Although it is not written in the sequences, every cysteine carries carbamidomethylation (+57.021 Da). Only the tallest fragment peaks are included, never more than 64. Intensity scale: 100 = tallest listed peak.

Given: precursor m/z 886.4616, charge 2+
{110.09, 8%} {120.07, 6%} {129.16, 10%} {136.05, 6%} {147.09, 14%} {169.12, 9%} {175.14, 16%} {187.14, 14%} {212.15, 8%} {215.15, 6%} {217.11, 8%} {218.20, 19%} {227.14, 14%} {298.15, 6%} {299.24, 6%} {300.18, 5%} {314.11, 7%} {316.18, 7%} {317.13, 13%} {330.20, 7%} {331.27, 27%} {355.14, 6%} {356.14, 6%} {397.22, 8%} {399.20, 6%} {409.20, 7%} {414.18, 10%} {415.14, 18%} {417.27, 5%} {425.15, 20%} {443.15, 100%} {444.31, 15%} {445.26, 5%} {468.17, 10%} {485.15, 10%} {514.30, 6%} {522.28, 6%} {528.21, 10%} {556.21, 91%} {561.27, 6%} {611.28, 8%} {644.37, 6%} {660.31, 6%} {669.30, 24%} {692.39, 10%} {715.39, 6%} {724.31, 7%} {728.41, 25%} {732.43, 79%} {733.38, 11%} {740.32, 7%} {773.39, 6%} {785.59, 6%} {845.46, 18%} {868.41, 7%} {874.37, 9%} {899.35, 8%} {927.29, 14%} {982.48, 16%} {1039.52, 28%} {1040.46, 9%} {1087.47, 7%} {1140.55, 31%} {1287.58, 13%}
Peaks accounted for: 175.14 y(1) +R; 522.28 y(4) +SFI; 732.43 y(6) +PI; 845.46 y(7) +I; 982.48 y(8) +H; 1039.52 y(9) +G; 1140.55 y(10) +T; 1287.58 y(11) +F; 644.37 y(11)^2+; 728.41 y(13)^2+ +PA; 785.59 y(14)^2+ +N; 317.13 b(3) +SDN; 414.18 b(4) +P; 485.15 b(5) +A; 927.29 b(9); 1040.46 b(10) +I; 669.30 b(13)^2+ +PIS; 417.27 y(3)-18; 397.22 b(4)-17; 468.17 b(5)-17; 773.39 b(8)-17; 899.35 a(9); 110.09 imm. H; 120.07 imm. F
Match: SDNPAFTGHIPISFIR 0.99
Mods: none
Calculated monoisotopic mass: 1770.9053 Da
Precursor mass error: +1.9 ppm
Cleavages seen: 12 of 15
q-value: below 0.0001
From protein: Virion structural protein (SPN3US_0154, G5DEP7)
Observed mass: 1770.909 Da
Stretches of unproven order: S1-D2, P11-I12, F14-I15

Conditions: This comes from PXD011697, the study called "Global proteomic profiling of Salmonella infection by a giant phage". Sample: Salmonella phage SPN3US. Sample conditions: material: cells; medium: M9CA medium with glucose. Enzymatic digestion was performed using trypsin. Instrument: Orbitrap Fusion Lumos. Fragment masses are of low resolution, good to about 0.5 m/z.